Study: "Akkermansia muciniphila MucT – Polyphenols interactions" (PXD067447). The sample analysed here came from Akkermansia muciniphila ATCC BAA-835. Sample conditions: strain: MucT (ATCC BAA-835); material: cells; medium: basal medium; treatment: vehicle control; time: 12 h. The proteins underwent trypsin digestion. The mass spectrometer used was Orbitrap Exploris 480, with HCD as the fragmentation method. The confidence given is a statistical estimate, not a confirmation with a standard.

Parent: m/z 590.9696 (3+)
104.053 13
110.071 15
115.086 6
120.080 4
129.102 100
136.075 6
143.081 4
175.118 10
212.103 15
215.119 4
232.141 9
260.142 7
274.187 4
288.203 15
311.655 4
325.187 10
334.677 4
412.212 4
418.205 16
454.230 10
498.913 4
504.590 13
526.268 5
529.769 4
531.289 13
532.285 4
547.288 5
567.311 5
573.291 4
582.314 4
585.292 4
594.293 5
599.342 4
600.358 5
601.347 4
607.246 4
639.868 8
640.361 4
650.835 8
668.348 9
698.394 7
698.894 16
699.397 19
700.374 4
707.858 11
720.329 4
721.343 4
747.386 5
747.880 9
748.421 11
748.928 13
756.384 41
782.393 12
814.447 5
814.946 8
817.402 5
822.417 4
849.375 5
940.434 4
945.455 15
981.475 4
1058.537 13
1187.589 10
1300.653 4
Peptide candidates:
* MKPNLELYNHLGEGR - 99%
Modifications: none | Monoisotopic mass: 1769.8883 Da | Protein match: Endoribonuclease YbeY (ybeY, B2UMF7) | Observed mass: 1769.887 Da | Residues whose order the peaks leave open: G12-E13
Fragment ions: 175.118 -> y1 +R | 232.141 -> y2 +G | 418.205 -> y4 +GE | 531.289 -> y5 +L | 668.348 -> y6 +H | 334.677 -> y6++ | 782.393 -> y7 +N | 945.455 -> y8 +Y | 1058.537 -> y9 +L | 529.769 -> y9++ | 1187.589 -> y10 +E | 594.293 -> y10++ | 1300.653 -> y11 +L | 650.835 -> y11++ | 707.858 -> y12++ +N | 756.384 -> y13++ +P | 504.590 -> y13+++ | 547.288 -> y14+++ +K | 260.142 -> b2 +MK | 747.386 -> y13-H2O++ | 585.292 -> parent-NH3+++ | 212.103 -> PN internal | 325.187 -> PNL internal | 454.230 -> PNLE internal | 567.311 -> PNLEL internal | 104.053 -> immonium M | 110.071 -> immonium H | 136.075 -> immonium Y